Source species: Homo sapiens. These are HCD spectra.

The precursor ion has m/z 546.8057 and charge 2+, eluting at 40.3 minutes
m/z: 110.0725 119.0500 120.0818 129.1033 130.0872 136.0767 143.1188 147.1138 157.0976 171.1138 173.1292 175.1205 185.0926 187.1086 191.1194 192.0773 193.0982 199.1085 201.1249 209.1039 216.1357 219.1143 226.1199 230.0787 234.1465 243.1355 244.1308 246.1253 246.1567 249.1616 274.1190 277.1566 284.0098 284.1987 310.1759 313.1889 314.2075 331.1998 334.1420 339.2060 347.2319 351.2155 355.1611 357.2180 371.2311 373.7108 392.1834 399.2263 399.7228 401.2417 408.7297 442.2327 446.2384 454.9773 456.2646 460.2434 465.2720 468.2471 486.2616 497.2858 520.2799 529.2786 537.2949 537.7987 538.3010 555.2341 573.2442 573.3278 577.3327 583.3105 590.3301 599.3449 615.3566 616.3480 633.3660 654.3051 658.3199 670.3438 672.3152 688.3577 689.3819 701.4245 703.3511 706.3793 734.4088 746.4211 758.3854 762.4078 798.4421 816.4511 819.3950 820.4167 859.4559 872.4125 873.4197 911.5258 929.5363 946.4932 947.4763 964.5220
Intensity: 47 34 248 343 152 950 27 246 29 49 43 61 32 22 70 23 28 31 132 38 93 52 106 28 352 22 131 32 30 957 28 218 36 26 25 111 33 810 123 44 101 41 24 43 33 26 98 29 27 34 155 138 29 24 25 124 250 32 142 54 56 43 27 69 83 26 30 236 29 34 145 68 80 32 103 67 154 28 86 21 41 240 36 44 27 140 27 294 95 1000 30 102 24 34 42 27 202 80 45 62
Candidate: YLDKLEPSK
Chance of being right: 0.99
Other contenders: none in contention
Formula: C50H81N11O16
Calculated monoisotopic mass: 1091.5863 Da
Share of listed intensity explained: 72%
Source protein: ATP synthase F(1) complex subunit alpha, mitochondrial (ATP5F1A, P25705)
Species: Homo sapiens
Residues whose order the peaks leave open: none
Identified fragments: y1-H2O at 129.10 | y1-NH3 at 130.09 | Imm-Y at 136.08 | y1 at 147.11 | int PS-CO at 157.10 | int PS at 185.09 | y2-H2O at 216.14 | y2 at 234.15 | int LE at 243.14 | int DK at 244.13 | a2 at 249.16 | b2 at 277.16 | y3-H2O at 313.19 | y3 at 331.20 | y6(2+) at 351.22 | int LDK at 357.22 | int KLE at 371.23 | b3 at 392.18 | y7-H2O(2+) at 399.72 | y7(2+) at 408.73 | y4-H2O at 442.23 | y8-H2O(2+) at 456.26 | y4 at 460.24 | y8(2+) at 465.27 | int DKLE at 486.26 | b4 at 520.28 | precursor-H2O(2+) at 537.80 | precursor-H2O(2+) iso1 at 538.30 | y5 at 573.33 | b5-H2O at 615.36 | b5 at 633.37 | y6 at 701.42 | a6 at 734.41 | b6 at 762.41 | y7-H2O at 798.44 | y7 at 816.45 | b7 at 859.46 | y8-H2O at 911.53 | y8 at 929.54 | b8 at 946.49